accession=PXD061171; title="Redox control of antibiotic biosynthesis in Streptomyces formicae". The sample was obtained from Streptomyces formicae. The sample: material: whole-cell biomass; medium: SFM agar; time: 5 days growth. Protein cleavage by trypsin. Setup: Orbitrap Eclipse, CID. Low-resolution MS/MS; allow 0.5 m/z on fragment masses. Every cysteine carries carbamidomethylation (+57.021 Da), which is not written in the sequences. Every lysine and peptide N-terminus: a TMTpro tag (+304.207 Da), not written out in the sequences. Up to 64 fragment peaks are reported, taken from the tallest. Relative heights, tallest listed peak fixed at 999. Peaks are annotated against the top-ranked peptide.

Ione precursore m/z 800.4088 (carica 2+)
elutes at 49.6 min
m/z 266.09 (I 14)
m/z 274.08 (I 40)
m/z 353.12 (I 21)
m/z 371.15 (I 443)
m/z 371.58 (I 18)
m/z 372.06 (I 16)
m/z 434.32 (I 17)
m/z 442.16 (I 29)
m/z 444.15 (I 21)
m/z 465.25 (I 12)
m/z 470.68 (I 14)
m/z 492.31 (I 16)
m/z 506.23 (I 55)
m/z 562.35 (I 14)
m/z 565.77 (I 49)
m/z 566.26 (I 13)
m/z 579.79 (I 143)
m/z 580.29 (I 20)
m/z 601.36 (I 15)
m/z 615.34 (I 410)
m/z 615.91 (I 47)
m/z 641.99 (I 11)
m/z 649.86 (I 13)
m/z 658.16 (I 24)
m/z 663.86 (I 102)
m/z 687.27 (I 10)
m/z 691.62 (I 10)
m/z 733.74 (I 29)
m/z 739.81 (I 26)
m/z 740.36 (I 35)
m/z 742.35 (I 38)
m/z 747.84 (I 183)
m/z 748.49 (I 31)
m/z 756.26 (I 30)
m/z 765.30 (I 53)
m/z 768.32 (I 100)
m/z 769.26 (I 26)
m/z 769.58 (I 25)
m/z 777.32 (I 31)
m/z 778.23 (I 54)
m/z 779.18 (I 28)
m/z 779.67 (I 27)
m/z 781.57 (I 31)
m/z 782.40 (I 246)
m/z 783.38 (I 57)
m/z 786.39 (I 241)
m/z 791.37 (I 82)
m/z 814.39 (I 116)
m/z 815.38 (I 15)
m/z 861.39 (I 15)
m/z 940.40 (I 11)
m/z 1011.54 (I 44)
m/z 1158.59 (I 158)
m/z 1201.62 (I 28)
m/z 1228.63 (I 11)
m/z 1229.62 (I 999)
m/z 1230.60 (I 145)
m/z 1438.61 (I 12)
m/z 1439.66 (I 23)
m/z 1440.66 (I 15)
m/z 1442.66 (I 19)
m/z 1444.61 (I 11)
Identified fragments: y(3) +PAS at 274.08 | y(4) +P at 371.15 | y(5) +A at 442.16 | y(9) at 814.39 | b(2) +EQ at 562.35 | b(4) +SH at 786.39 | b(7) +PGA at 1011.54 | b(7)²⁺ at 506.23 | b(8) +F at 1158.59 | b(8)²⁺ at 579.79 | b(9) +A at 1229.62 | b(9)²⁺ at 615.34 | b(10)²⁺ +P at 663.86 | b(12)²⁺ +PA at 747.84 | y(4)-H2O at 353.12 | b(4)-H2O at 768.32 | a(9) at 1201.62 | parent-H2O²⁺ at 791.37 | y(9) isotope at 815.38 | b(9) isotope at 1230.60
Putative peptide: EQSHPGAFAPPAS
Confidence: near certain
Other possibilities: none found
Modified residues: only the fixed ones
Monoisotopic mass: 1598.8014 Da
Precursor mass error: +1.1 ppm
Explained intensity: 73%
Bond coverage: 7 of 12
Species: Streptomyces formicae
Neutral mass: 1598.803 Da
Order taken from the database: E1-Q2, S3-H4, P5-A7, P11-A12